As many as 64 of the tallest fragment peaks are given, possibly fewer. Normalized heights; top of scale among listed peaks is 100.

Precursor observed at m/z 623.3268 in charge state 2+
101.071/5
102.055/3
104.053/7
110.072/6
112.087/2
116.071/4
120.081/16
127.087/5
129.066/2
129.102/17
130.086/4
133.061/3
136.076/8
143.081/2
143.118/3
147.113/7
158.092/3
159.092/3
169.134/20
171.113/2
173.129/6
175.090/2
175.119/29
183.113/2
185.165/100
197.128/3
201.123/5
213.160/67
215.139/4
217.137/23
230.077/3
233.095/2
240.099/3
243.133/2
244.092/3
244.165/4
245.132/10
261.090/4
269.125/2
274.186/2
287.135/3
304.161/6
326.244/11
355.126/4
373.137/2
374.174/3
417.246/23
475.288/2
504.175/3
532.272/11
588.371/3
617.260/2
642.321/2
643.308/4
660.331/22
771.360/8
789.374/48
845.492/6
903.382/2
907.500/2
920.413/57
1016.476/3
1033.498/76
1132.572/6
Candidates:
1) LVLMEQDLER	0.90
Formula: C53H92N14O18S
Calculated mass: 1244.6435 Da
Intensity explained: 79%
Backbone bonds with an ion: 9 of 9
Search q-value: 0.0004
Residues the ladder does not order: none
Fragment assignments:
101.071 Q immonium
102.055 E immonium
104.053 M immonium
112.087 R-NH3 immonium
158.092 y1-NH3
175.119 y1
185.165 a2
213.160 b2
215.139 int(LE-CO)
217.137 int(LM-CO)
233.095 int(ME-CO)
243.133 int(LE)
244.092 int(QD)
245.132 int(LM)
261.090 int(ME)
287.135 y2-NH3
304.161 y2
326.244 b3
355.126 int(EQD-H2O)
373.137 int(EQD)
374.174 int(LME)
417.246 y3
504.175 int(MEQD)
532.272 y4
642.321 y5-H2O
643.308 y5-NH3
660.331 y5
771.360 y6-H2O
789.374 y6
903.382 y7-NH3
920.413 y7
1016.476 y8-NH3
1033.498 y8
1132.572 y9

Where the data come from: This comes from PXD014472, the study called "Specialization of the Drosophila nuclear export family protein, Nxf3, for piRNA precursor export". The origin of the sample is Drosophila melanogaster. Experimental condition: strain: w1118; material: ovary; genotype: wild type (control); time: 3-5 days old; treatment: Nxf3 immunoprecipitation; extract: anti-Nxf3 immunoprecipitate, on-bead trypsin digest. The proteins underwent trypsin digestion. MS instrument: Q Exactive HF | fragmentation: HCD.